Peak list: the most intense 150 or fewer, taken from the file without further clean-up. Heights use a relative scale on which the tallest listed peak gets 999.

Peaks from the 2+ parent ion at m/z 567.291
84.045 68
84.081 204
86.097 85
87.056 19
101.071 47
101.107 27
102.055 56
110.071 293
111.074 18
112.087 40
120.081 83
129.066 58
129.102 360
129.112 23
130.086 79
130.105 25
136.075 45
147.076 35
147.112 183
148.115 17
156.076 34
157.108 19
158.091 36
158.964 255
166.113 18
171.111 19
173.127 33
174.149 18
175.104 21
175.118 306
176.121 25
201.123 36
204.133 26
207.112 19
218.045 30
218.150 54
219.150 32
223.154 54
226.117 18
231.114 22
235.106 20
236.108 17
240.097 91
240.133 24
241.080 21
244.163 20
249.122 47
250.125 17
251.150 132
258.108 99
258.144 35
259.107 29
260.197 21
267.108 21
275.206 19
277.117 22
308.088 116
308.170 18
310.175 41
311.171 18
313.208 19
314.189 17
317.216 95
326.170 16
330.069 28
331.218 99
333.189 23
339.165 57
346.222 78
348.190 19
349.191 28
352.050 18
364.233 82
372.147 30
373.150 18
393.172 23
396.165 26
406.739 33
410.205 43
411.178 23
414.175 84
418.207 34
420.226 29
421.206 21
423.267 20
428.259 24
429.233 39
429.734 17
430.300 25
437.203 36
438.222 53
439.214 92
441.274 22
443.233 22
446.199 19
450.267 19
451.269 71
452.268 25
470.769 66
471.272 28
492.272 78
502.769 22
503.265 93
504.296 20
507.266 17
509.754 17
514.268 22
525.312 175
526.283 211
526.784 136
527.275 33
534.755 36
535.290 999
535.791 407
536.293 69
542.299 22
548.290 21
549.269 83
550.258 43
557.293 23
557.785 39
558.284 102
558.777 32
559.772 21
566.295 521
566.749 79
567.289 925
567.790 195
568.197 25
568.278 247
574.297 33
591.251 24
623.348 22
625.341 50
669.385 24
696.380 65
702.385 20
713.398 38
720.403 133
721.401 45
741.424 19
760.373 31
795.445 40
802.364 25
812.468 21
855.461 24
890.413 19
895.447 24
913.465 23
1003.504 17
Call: FEHPAGGYKK
Probability: 90%
PTMs: none
Elemental formula: C53H76N14O14
Monoisotopic mass: 1132.5665 Da
Intensity explained: 41%
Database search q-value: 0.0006
From protein: Retinoid isomerohydrolase (rpe65a, Q6PBW5)
Neutral mass: 1132.567 Da
Order not shown by the fragments: F1-E2, A5-Y8
Interpreted peaks: 147.112: y1, 275.206: y2, 623.348: y6, 720.403: y7, 429.233: y8²⁺, 277.117: b2, 414.175: b3, 129.102: y1-H2O, 130.086: y1-NH3, 535.290: y5-NH3, 259.107: b2-H2O, 396.165: b3-H2O, 249.122: a2, 558.284: p-H2O²⁺, 558.777: p-NH3²⁺, 567.289: p²⁺, 226.117: internal PAG, 446.199: internal PAGGY, 574.297: internal PAGGYK, 84.045: immonium E-H2O, 84.081: immonium K-NH3, 101.107: immonium K, 102.055: immonium E, 110.071: immonium H, 120.081: immonium F, 136.075: immonium Y, 111.074: immonium H isotope, 130.105: y1-H2O isotope, 148.115: y1 isotope, 250.125: a2 isotope, 429.734: y8²⁺ isotope, 536.293: y5-NH3 isotope, 567.790: p²⁺ isotope, 721.401: y7 isotope

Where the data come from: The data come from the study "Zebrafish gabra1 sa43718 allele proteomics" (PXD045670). The sample was sourced from Danio rerio. Recorded for this sample: material: whole brain homogenate. The proteins were cleaved with trypsin. Mass spectrometer used: Q Exactive.